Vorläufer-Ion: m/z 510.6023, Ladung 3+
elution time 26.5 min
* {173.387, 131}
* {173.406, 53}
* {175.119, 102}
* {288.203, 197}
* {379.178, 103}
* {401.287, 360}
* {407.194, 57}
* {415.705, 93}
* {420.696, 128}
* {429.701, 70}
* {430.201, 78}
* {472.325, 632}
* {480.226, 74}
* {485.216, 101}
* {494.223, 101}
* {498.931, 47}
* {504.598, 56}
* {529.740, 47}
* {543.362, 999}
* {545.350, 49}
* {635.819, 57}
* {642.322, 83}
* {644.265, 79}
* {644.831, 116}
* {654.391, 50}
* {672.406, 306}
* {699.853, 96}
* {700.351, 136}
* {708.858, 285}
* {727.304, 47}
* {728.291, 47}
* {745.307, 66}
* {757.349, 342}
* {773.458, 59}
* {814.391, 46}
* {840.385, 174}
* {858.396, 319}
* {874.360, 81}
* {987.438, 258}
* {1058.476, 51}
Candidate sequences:
  IQREDDTEAAILR (confidence 99%)
Chemical formula: C63H108N20O24
Monoisotopic mass: 1528.7845 Da
Error: +0.4 ppm
Backbone bonds with an ion: 10 of 12
Precursor neutral mass: 1528.785 Da
Peptide ends: one end was not made by the enzyme
Explained peaks: 175.119 (y1+) | 288.203 (y2+) | 379.178 (b6++) | 401.287 (y3+) | 420.696 (b7-H2O++) | 429.701 (b7++) | 472.325 (y4+) | 485.216 (b8-H2O++) | 494.223 (b8++) | 504.598 (precursor-H2O+++) | 529.740 (b9++) | 543.362 (y5+) | 635.819 (y11-H2O++) | 642.322 (b5+) | 644.831 (y11++) | 654.391 (y6-H2O+) | 672.406 (y6+) | 699.853 (y12-H2O++) | 700.351 (y12-NH3++) | 708.858 (y12++) | 757.349 (b6+) | 773.458 (y7+) | 840.385 (b7-H2O+) | 858.396 (b7+) | 987.438 (b8+) | 1058.476 (b9+)

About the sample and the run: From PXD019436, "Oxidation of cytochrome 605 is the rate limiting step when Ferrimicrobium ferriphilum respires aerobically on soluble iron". In terms of species, the sample is from Ferrimicrobium acidiphilum DSM 19497. Conditions of this sample: run type: fraction series; strain: DSM 19497; material: cells; fraction: basic reverse phase fraction 03. Protease used: trypsin. Fragmentation was carried out by HCD, with Orbitrap Fusion as the instrument.